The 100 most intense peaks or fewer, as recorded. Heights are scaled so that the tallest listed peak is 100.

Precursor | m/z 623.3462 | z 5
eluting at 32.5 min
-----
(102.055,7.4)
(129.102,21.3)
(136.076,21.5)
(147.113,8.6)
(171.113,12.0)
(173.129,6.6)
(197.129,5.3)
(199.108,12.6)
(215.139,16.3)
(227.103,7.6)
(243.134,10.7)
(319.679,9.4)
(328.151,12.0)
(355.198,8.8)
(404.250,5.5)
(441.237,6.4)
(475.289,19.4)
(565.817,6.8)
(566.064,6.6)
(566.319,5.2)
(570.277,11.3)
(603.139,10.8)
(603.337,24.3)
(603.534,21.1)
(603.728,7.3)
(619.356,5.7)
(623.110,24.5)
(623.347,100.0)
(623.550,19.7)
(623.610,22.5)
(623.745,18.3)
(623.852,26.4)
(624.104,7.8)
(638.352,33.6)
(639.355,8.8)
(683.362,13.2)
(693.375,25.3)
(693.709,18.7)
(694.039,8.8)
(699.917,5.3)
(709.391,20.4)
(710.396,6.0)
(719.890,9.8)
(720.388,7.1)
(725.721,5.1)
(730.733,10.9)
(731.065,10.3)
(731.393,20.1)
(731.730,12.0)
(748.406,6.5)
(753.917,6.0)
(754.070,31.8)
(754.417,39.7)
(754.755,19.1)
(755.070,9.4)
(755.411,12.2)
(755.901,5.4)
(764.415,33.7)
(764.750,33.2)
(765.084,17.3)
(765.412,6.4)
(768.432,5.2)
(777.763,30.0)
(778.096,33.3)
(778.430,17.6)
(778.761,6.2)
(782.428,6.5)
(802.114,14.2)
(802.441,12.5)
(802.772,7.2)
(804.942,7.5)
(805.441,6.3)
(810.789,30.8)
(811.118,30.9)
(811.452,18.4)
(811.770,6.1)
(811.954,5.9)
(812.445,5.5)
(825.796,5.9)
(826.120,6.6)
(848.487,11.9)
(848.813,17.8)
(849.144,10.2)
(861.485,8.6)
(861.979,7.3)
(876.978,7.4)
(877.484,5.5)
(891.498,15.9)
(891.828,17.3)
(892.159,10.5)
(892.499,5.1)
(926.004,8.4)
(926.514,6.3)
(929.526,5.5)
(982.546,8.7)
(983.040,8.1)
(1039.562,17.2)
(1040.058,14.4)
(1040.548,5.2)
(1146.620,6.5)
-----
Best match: TPEIEIVAPIRDLNLTRTEEIAYAKEK (almost certain, 99%)
Modified residues: none
Calculated mass: 3111.6816 Da
Error: +4.2 ppm
Matched intensity: 62%
Bond coverage: 15 of 26
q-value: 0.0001
Source protein: Argininosuccinate synthase (argG, P61527)
Organism: Methanococcus maripaludis
Residues the ladder does not order: P9-L15, T16-E20, K25-E26
Matched peaks: 623.35 (p^5+) | 764.42 (b20^3+) | 638.35 (y5) | 778.10 (y20^3+ M+1) | 764.75 (b20^3+ M+1) | 754.07 (y19^3+) | 811.12 (y21^3+ M+1) | 810.79 (y21^3+) | 777.76 (y20^3+) | 603.34 (y26^5+ M+1) | 136.08 (imm Y) | 129.10 (y1-18) | 603.53 (y26^5+ M+2) | 709.39 (y6) | 623.55 (p^5+ M+1) | 475.29 (y4) | 811.45 (y21^3+ M+2) | 623.75 (p^5+ M+2) | 778.43 (y20^3+ M+2) | 765.08 (b20^3+ M+2) | 891.83 (y23^3+ M+1) | 215.14 (int LT) | 891.50 (y23^3+) | 802.11 (b21^3+) | 683.36 (b6) | 199.11 (b2) | 171.11 (a2) | 328.15 (b3) | 848.49 (y22^3+) | 570.28 (b5) | 603.14 (y26^5+) | 243.13 (int EI) | 892.16 (y23^3+ M+2) | 719.89 (y12^2+) | 319.68 (y5^2+) | 639.36 (y5 M+1) | 355.20 (y6^2+) | 147.11 (y1) | 227.10 (int PE) | 102.06 (imm E) | 720.39 (y12^2+ M+1) | 782.43 (b7) | 441.24 (b4) | 765.41 (b20^3+ M+3) | 778.76 (y20^3+ M+3) | 710.40 (y6 M+1) | 825.80 (b22^3+) | 404.25 (y3) | 197.13 (int LT-18) | 892.50 (y23^3+ M+3)

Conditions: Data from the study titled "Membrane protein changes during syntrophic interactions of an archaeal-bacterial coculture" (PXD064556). Species listed for the study: Nitratidesulfovibrio vulgaris str. Hildenborough and Methanococcus maripaludis S2. Conditions of this sample: treatment: monoculture; material: whole cells; medium: CCMA medium, anaerobic, 37 °C; time: stationary phase. Protease: trypsin. Recorded with HCD fragmentation (instrument: Orbitrap Exploris 480).